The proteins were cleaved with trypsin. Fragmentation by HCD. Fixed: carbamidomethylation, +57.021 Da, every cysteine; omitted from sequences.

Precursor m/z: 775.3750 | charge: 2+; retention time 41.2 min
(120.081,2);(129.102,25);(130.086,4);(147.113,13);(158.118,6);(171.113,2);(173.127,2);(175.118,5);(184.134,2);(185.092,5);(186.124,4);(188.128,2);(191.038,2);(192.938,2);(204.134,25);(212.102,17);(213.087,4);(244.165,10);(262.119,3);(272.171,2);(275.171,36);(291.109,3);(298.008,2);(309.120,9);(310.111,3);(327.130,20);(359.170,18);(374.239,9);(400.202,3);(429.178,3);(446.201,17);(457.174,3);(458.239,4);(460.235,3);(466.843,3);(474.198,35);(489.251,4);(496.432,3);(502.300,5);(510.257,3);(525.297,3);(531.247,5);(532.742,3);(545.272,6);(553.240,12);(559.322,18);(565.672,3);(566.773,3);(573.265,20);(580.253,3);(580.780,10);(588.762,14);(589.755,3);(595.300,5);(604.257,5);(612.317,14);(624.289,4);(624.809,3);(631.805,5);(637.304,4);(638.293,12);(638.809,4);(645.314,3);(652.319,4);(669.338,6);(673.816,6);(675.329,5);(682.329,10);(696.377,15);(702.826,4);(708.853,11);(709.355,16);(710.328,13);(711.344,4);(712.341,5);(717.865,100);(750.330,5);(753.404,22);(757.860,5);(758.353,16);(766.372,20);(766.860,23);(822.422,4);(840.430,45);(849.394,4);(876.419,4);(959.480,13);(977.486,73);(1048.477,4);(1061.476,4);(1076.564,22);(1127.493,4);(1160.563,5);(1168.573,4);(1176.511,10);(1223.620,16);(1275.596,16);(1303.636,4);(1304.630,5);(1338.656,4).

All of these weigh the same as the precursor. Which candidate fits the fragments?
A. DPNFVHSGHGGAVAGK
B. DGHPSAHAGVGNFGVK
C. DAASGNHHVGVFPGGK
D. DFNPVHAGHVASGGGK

A, which is DPNFVHSGHGGAVAGK.

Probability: 99%
Fragment matches:
717.87  y15(2+)
977.49  y11
840.43  y10
275.17  y3
474.20  b4
129.10  y1-H2O
204.13  y2
766.86  p-NH3(2+)
753.40  y9
1076.56  y12
573.27  b5
766.37  p-H2O(2+)
327.13  b3
359.17  int(PNF)
559.32  y7
212.10  int(PN)
446.20  a4
709.36  y15-NH3(2+)
1275.60  b13
1223.62  y13
696.38  y8
588.76  b12(2+)
612.32  y13(2+)
147.11  y1
959.48  y11-H2O
710.33  b6
638.29  b13(2+)
553.24  b11(2+)
708.85  y15-H2O(2+)
682.33  a6
1176.51  b12
309.12  b3-H2O
374.24  y4
669.34  y14(2+)
673.82  b14(2+)
545.27  a5
595.30  int(PNFVH)
185.09  a2
502.30  y6
489.25  y11(2+)
130.09  y1-NH3
822.42  y10-H2O
458.24  int(PNFV)
213.09  b2
186.12  y2-H2O
580.25  b12-NH3(2+)
262.12  int(NF)
457.17  b4-NH3
120.08  F immonium
171.11  int(AV)